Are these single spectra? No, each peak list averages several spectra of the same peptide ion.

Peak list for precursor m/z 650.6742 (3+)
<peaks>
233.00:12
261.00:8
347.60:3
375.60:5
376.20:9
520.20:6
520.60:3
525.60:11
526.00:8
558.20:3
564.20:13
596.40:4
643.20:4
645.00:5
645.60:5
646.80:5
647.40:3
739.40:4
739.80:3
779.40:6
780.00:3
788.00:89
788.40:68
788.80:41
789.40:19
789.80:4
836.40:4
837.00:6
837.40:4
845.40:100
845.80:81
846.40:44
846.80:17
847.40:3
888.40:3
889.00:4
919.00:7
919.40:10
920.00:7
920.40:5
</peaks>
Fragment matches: [(596.40, "y10++"), (646.80, "y11++ +T"), (739.40, "y13++ +NA"), (788.00, "y14++ +P"), (525.60, "y14+++"), (845.40, "y15++ +D"), (564.20, "y15+++"), (919.00, "y16++ +F"), (261.00, "b2 +LF"), (376.20, "b3 +D"), (888.40, "b16++"), (233.00, "a2")]
Sequence: LFDPNATGVVNKDEFKR (0.99)
Molecular formula: C87H136N24O27
Share of listed intensity explained: 42%
Bond coverage: 7 of 16
Stretches of unproven order: N5-A6, G8-K16

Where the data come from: The sample originates from Danio rerio. The method of fragmentation was CID. Low-resolution MS/MS; allow 0.5 m/z on fragment masses.